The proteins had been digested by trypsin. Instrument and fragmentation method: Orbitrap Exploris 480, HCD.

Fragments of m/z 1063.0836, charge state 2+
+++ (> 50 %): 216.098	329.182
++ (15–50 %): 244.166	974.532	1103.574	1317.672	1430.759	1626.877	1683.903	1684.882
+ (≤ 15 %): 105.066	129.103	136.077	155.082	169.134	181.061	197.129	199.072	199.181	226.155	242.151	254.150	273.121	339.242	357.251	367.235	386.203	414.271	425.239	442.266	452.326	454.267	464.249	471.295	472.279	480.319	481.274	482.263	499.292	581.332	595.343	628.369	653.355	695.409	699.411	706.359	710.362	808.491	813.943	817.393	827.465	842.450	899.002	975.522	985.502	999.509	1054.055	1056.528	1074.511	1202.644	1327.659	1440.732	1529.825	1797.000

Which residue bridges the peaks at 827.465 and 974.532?
With a residue mass of 147.068, phenylalanine (F) matches the gap of 147.067.

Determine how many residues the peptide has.
20 residues long.

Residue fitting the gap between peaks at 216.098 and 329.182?
The residue matching the gap of 113.084 is leucine or isoleucine (L/I), residue mass 113.084.

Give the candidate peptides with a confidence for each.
{"SQIIGPVIDVEFQAGVDLPK": "99%"}

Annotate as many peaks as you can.
216.098: b(2)
329.182: b(3)
1683.903: y(16)
1317.672: y(12)
1626.877: y(15)
1430.759: y(13)
1103.574: y(10)
974.532: y(9)
244.166: y(2)
1202.644: y(11)
813.943: y(15)++
628.369: y(6)
442.266: b(4)
699.411: y(7)
1797.000: y(17)
899.002: y(17)++
499.292: b(5)
367.235: internal IGPV
482.263: b(5)-NH3
472.279: y(4)
339.242: y(3)-H2O
254.150: internal GPV
425.239: b(4)-NH3
695.409: b(7)
842.450: y(16)++
197.129: internal PV
827.465: y(8)
357.251: y(3)
414.271: a(4)
169.134: internal PV-CO
808.491: b(8)
129.103: y(1)-H2O
454.267: y(4)-H2O
226.155: y(2)-H2O
653.355: internal PVIDVE
155.082: internal GP
481.274: b(5)-H2O
199.072: b(2)-NH3
471.295: a(5)
1529.825: y(14)
242.151: internal QI

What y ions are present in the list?
y2, y3, y4, y6, y7, y8, y9, y10, y11, y12, y13, y14, y15, y16 and y17.

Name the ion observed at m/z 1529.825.
m/z 1529.825 = y(14); the last 14 residues (VIDVEFQAGVDLPK), charge 1+.

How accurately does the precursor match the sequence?
The deviation from the calculated m/z of 1063.0806 is +2.8 ppm.

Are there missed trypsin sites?
It has none.